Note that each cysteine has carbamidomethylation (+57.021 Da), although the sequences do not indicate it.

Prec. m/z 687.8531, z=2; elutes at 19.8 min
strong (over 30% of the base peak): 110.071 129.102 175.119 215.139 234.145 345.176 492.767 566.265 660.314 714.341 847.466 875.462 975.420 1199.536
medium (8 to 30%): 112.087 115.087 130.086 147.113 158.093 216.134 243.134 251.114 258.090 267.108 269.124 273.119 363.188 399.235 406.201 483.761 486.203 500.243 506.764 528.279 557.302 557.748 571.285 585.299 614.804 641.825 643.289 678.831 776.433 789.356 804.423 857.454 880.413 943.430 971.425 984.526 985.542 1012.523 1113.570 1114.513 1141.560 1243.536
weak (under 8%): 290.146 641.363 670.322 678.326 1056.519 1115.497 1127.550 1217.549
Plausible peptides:
1) ELERLYAHESK - 99%
Monoisotopic mass: 1373.6939 Da
Precursor error: -1.7 ppm
Share of listed intensity explained: 47%
Marked peaks: {"b7": 875.462, "imm. H": 110.071, "y2": 234.145, "a2": 215.139, "a7": 847.466, "y3-H2O": 345.176, "y1-H2O": 129.102, "y5": 571.285, "b8++": 506.764, "a8": 984.526, "b8": 1012.523, "b6": 804.423, "y1": 147.113, "b2": 243.134, "imm. R-NH3": 112.087, "b7-H2O": 857.454, "a9": 1113.570, "b10++": 614.804, "a6": 776.433, "b4": 528.279, "y3": 363.188, "b9": 1141.560, "y4": 500.243, "y2-H2O": 216.134, "y1-NH3": 130.086, "b5": 641.363}
Probable second peptide in the scan: IERGEEPCLDR/2 at m/z 687.33, with y1 175.119, y2 290.146, b3 399.235, b5 585.299, y5 660.314, b6 714.341, y6 789.356, b8 971.425, y8 975.420, b10 1199.536

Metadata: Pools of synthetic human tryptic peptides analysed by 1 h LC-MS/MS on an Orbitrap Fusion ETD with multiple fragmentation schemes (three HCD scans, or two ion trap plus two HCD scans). Recorded for this sample: run type: standard. The peptide ions were fragmented by HCD. Origin: chemical peptide synthesis.